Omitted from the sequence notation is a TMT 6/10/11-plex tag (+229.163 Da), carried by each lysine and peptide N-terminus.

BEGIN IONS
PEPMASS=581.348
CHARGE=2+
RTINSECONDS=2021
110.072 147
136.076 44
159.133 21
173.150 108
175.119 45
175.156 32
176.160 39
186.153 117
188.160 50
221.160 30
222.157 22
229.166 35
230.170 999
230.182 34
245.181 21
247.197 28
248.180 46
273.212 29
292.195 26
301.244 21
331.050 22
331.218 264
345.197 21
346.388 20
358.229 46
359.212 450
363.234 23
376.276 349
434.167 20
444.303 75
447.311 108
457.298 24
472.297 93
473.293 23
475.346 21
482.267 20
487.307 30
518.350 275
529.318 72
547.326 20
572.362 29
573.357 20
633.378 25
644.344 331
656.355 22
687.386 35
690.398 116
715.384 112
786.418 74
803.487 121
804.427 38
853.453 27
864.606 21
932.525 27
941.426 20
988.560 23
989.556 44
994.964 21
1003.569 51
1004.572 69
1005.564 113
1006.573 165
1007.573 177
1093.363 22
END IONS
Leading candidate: EGIDAAK (about even, 55%); or EIGDAAK (about even, 40%)
Two adjacent residues could be the other way round.
Observed mass: 1160.681 Da
Fragment matches (top candidate): 376.276: y1, 447.311: y2, 518.350: y3, 633.378: y4, 803.487: y6, 359.212: b1, 529.318: b3, 644.344: b4, 715.384: b5, 786.418: b6, 331.218: a1, 687.386: a5, 230.170: whole tag

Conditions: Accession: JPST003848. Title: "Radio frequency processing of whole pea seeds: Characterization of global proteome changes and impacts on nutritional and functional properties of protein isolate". Taxon: Lathyrus oleraceus subsp. oleraceus. Recorded for this sample: material: seed protein isolate. Digestion of the proteins employed trypsin. Acquisition: HCD on Q Exactive.